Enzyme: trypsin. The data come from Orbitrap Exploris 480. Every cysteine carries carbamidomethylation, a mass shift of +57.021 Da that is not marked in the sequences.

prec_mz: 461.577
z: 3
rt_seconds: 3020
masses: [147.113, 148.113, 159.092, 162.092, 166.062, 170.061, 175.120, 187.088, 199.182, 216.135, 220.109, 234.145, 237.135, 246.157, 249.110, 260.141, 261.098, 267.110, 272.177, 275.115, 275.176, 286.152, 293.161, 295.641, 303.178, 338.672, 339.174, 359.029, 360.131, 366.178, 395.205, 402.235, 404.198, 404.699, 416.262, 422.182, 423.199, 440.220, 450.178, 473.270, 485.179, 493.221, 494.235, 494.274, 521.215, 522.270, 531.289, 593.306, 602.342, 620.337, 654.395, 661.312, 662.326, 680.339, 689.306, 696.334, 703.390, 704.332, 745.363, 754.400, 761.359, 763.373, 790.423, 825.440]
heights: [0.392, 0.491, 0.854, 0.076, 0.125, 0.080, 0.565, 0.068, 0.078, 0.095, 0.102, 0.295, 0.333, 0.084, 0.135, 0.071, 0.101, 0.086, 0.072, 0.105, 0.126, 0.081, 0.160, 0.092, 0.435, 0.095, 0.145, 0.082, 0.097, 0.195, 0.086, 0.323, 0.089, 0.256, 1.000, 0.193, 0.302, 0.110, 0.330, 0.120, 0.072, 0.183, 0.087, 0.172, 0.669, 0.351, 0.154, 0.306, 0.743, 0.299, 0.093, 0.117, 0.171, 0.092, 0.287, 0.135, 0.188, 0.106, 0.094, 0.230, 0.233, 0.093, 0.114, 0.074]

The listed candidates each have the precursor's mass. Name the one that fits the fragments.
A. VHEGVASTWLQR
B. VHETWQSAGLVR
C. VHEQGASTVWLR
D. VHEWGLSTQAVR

The answer is VHEGVASTWLQR, option A.

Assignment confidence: 99%
Fragment assignments: 159.092: imm W, 175.120: y_1, 237.135: b_2, 267.110: int(HE), 286.152: y_2-NH3, 293.161: y_4-NH3(2+), 303.178: y_2, 366.178: b_3, 395.205: a_4, 416.262: y_3, 423.199: b_4, 494.274: a_5, 522.270: b_5, 593.306: b_6, 602.342: y_4, 662.326: b_7-H2O, 680.339: b_7, 703.390: y_5, 763.373: b_8-H2O, 790.423: y_6